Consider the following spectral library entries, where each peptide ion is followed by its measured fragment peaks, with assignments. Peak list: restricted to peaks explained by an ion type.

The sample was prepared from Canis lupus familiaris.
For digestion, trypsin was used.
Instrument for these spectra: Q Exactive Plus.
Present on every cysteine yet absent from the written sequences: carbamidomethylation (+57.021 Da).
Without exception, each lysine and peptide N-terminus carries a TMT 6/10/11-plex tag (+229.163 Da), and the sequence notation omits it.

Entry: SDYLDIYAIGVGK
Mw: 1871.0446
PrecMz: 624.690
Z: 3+
peaks:
- [136.0756, 999, "Y immonium"]
- [157.1335, 55, "int(AI-28)"]
- [171.1128, 25, "int(IG)"]
- [185.1280, 36, "int(AI)"]
- [201.1231, 31, "int(LD-28)"]
- [207.1119, 31, "int(YA-28)"]
- [229.1179, 45, "int(LD)"]
- [230.1700, 263, "tag ion"]
- [235.1089, 25, "int(YA)"]
- [242.1504, 21, "int(AIG)"]
- [317.2024, 19, "b1"]
- [376.2751, 173, "y1"]
- [432.2301, 72, "b2"]
- [433.2969, 551, "y2"]
- [532.3657, 173, "y3"]
- [589.3866, 559, "y4"]
- [595.2919, 121, "b3"]
- [702.4714, 95, "y5"]
- [708.3735, 68, "b4"]
- [773.5089, 54, "y6"]
- [823.4028, 821, "b5"]
- [908.4913, 23, "a6"]
- [936.4865, 459, "b6"]
- [1099.5515, 98, "b7"]
- [1170.5868, 111, "b8"]
How sure: secure, 99%